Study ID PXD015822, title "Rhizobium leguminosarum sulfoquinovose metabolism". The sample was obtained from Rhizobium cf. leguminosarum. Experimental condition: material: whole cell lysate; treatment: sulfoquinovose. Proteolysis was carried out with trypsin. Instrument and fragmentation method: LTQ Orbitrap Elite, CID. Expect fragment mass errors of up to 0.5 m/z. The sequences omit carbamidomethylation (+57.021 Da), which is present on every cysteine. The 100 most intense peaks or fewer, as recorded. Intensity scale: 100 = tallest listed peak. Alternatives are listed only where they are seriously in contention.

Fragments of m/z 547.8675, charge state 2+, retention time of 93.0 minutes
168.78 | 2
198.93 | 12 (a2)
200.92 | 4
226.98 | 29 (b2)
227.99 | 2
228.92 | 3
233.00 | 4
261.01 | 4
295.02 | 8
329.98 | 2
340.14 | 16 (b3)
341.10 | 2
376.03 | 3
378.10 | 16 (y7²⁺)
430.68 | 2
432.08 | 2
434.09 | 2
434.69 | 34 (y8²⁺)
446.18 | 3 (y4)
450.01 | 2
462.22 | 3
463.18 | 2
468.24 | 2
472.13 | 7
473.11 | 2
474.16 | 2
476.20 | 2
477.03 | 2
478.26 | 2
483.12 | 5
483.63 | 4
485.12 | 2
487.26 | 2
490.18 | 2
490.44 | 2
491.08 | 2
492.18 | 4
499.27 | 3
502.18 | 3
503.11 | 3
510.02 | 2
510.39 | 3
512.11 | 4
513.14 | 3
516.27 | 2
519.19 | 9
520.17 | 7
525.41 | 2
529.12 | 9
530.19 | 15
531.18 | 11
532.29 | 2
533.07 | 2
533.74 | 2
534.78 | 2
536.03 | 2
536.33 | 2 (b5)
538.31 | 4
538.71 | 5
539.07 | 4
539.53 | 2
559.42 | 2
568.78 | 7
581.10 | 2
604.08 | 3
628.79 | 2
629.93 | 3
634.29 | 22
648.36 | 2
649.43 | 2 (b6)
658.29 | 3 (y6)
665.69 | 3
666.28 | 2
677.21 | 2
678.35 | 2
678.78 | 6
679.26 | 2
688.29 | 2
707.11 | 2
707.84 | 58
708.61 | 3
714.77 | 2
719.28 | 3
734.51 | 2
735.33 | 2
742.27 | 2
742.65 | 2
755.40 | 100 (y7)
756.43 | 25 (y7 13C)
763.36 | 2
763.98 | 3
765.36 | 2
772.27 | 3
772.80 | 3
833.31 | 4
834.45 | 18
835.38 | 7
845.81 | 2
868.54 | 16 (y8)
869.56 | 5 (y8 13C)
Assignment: ILIPVISALR
Estimated probability: 95%
Share of listed intensity explained: 42%
Backbone bonds with an ion: 5 of 9
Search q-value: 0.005